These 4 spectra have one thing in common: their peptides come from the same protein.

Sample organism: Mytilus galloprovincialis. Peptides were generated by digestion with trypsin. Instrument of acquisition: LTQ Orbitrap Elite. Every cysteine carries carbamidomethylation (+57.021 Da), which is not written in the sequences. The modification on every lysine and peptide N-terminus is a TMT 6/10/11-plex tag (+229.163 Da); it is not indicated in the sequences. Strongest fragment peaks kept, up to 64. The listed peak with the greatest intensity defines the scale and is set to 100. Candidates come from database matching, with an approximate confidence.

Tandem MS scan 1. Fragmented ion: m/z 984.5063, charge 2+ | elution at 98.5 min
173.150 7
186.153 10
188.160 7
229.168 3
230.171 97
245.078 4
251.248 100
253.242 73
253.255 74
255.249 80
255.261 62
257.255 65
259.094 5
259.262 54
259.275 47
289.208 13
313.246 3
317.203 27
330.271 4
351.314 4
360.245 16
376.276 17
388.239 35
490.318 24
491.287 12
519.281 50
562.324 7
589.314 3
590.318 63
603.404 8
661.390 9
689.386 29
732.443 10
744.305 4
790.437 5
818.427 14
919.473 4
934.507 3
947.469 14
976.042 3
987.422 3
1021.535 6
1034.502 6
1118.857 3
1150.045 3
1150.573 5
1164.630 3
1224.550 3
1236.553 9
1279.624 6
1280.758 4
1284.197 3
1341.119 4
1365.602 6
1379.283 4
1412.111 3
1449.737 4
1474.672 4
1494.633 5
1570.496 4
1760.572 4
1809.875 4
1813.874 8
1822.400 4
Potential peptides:
1) SAMAVEESSDEINK (99%)
Peaks accounted for: {"tag ion": 230.17, "a1": 289.21, "b1": 317.20, "a2": 360.25, "y1": 376.28, "b2": 388.24, "y2": 490.32, "a3": 491.29, "b3": 519.28, "a4": 562.32, "b4": 590.32, "y3": 603.40, "a5": 661.39, "b5": 689.39, "y4": 732.44, "a6": 790.44, "b6": 818.43, "a7": 919.47, "y6": 934.51, "b7": 947.47, "y7": 1021.54, "b8": 1034.50, "y8": 1150.57, "b10": 1236.55, "y9": 1279.62, "b11": 1365.60, "y11": 1449.74}

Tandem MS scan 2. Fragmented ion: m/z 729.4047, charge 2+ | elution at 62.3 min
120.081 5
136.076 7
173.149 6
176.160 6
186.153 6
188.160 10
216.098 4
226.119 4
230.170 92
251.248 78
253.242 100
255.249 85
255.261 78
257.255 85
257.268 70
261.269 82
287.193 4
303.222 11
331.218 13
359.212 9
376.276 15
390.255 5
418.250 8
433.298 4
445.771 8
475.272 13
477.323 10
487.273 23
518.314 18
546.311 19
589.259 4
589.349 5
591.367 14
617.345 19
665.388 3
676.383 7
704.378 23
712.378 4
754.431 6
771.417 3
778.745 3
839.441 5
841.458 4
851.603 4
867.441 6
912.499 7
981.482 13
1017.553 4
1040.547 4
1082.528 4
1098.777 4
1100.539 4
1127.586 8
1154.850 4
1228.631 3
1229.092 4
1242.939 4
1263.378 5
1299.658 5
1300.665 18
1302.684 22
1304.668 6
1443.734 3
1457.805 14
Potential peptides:
1) TSGAASYNTK (99%)
Peaks accounted for: {"immonium Y": 136.08, "tag ion": 230.17, "a1": 303.22, "b1": 331.22, "y1": 376.28, "a2": 390.26, "b2": 418.25, "b3": 475.27, "y2": 477.32, "a4": 518.31, "b4": 546.31, "a5": 589.35, "y3": 591.37, "b5": 617.35, "a6": 676.38, "b6": 704.38, "y4": 754.43, "a7": 839.44, "y5": 841.46, "b7": 867.44, "y6": 912.50, "b8": 981.48, "b9": 1082.53, "y9": 1127.59, "precursor": 1457.81}

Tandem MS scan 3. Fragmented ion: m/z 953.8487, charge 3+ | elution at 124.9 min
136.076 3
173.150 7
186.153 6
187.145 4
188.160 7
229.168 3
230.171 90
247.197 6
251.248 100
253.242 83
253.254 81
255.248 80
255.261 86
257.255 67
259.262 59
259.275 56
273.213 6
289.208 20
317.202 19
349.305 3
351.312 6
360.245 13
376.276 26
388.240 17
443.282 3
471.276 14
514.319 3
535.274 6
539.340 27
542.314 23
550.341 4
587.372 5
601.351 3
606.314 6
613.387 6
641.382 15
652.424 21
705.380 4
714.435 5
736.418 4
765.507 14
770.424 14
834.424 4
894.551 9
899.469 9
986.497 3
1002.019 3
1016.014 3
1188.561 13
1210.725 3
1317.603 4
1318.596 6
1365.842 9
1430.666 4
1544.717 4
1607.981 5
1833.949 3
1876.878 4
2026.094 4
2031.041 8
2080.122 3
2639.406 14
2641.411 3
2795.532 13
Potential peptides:
1) SAM(ox)AVEESSDEINKEILYK (99%)
Peaks accounted for: {"immonium Y": 136.08, "tag ion": 230.17, "a1": 289.21, "b1": 317.20, "a2": 360.25, "y1": 376.28, "b2": 388.24, "b3-CH4SO": 471.28, "b3": 535.27, "y2": 539.34, "b4-CH4SO": 542.31, "b4": 606.31, "b5-CH4SO": 641.38, "y3": 652.42, "b5": 705.38, "y4": 765.51, "b6-CH4SO": 770.42, "b6": 834.42, "y5": 894.55, "b7-CH4SO": 899.47, "b8-CH4SO": 986.50, "b10-CH4SO": 1188.56, "b11-CH4SO": 1317.60, "b11-CH4SO isotope": 1318.60, "y7": 1365.84, "y9": 1607.98, "b15-CH4SO": 2031.04}

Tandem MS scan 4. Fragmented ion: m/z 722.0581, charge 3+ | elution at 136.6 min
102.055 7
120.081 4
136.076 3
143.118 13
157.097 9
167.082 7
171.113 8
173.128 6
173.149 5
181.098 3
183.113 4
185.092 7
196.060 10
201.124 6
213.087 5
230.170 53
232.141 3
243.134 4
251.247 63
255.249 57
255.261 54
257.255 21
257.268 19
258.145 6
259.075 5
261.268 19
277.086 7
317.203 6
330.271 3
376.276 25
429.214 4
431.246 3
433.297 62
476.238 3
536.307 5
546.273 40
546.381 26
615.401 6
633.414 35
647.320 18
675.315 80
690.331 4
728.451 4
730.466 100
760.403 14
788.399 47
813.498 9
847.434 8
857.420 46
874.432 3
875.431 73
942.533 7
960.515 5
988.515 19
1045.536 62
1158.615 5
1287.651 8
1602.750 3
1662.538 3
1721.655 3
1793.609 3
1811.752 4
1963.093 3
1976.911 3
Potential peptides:
1) SGGDELSLGLEM(ox)PSLGK (99%)
Peaks accounted for: {"immonium E": 102.06, "int(LG-CO)": 143.12, "int(PS-CO)": 157.10, "int(PS-H2O)": 167.08, "int(LG)": 171.11, "int(LS-CO)": 173.13, "int(LS-H2O)": 183.11, "int(PS)": 185.09, "int(LS)": 201.12, "tag ion": 230.17, "int(EL)": 243.13, "int(SLG)": 258.15, "int(EM(ox)-H2O)": 259.08, "int(EM(ox))": 277.09, "b1": 317.20, "y1": 376.28, "b3": 431.25, "y2": 433.30, "b4": 546.27, "y3": 546.38, "y4-H2O": 615.40, "y4": 633.41, "a5": 647.32, "b5": 675.32, "y5": 730.47, "a6": 760.40, "b6": 788.40, "y6-CH4SO": 813.50, "a7": 847.43, "b7-H2O": 857.42, "b7": 875.43, "a8": 960.52, "b8": 988.52, "b9": 1045.54, "b10": 1158.62}

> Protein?
VWFD domain-containing protein (MGAL_10B092382A, A0A8B6HNF8).